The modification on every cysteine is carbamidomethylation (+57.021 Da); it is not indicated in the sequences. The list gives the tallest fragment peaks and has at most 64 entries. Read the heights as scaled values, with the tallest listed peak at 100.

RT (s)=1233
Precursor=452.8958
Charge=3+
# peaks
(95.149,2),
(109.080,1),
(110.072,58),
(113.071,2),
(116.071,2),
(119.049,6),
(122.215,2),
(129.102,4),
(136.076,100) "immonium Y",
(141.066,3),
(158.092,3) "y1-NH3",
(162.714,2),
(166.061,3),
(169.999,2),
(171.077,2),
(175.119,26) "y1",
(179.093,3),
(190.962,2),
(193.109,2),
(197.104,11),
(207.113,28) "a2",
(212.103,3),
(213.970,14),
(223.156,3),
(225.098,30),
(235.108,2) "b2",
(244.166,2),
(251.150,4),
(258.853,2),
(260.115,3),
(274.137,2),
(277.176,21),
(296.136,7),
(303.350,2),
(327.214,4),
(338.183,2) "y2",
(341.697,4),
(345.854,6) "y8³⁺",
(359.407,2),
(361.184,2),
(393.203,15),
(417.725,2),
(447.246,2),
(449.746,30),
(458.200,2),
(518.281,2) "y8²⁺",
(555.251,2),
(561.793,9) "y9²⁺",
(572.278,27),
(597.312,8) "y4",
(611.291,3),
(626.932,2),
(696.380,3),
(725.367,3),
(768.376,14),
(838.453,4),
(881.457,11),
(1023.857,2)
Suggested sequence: YASPNLNMKYR
Certainty: 95%
Mods: none; Formula: C60H93N17O17S; Matched intensity: 36%; Organism: Saccharomyces cerevisiae; Precursor neutral mass: 1355.666 Da; Residues whose order the peaks leave open: Y1-A2, P4-N7, M8-K9

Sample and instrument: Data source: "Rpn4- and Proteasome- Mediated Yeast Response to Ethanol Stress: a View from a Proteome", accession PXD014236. The sample under study is from Saccharomyces cerevisiae. Conditions of this sample: medium: YPD. The proteins underwent trypsin digestion. Instrument = Q Exactive HF.